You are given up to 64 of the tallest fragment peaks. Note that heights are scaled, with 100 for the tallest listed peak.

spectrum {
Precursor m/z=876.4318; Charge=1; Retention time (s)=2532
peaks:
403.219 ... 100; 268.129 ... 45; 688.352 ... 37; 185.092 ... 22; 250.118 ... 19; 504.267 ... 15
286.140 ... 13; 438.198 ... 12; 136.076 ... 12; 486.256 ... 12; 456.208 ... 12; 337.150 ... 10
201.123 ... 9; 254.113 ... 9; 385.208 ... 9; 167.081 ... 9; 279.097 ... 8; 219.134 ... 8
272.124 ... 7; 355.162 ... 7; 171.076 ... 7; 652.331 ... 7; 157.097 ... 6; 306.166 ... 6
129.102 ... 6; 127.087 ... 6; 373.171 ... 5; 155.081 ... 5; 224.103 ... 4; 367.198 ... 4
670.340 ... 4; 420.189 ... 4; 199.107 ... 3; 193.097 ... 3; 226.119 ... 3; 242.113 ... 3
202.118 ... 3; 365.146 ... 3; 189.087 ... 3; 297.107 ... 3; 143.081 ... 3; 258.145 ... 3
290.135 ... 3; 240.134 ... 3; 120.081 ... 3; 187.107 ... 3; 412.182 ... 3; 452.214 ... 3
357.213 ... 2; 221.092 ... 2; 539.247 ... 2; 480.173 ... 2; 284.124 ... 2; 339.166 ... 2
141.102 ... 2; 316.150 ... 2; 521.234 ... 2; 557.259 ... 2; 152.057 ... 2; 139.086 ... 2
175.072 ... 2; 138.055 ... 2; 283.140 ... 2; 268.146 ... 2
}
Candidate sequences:
* TSPSTPSSL (confidence 99%)
Modifications: none | Precursor error: +1.0 ppm | Matched intensity: 58% | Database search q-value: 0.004 | Organism: Homo sapiens
Fragment ions: internal SP-CO = 157.097, internal SP-H2O = 167.081, internal SS = 175.072, internal SP = 185.092, b2 = 189.087, internal TP = 199.107, y2-H2O = 201.123, y2 = 219.134, internal SPS-H2O = 254.113, a3 = 258.145, internal SPS = 272.124, b3 = 286.140, y3 = 306.166, b4-H2O = 355.162, b4 = 373.171, y4-H2O = 385.208, y4 = 403.219, b5-H2O = 456.208, y5-H2O = 486.256, y5 = 504.267, internal PSTPSS = 557.259, y7-H2O = 670.340, y7 = 688.352

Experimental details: Sample origin: Homo sapiens. Experimental condition: extract: HLA-I bound peptides (immunoprecipitation). Measurement was carried out with no protease digestion. Peptides were fragmented with HCD and the spectra were recorded on Orbitrap Fusion Lumos.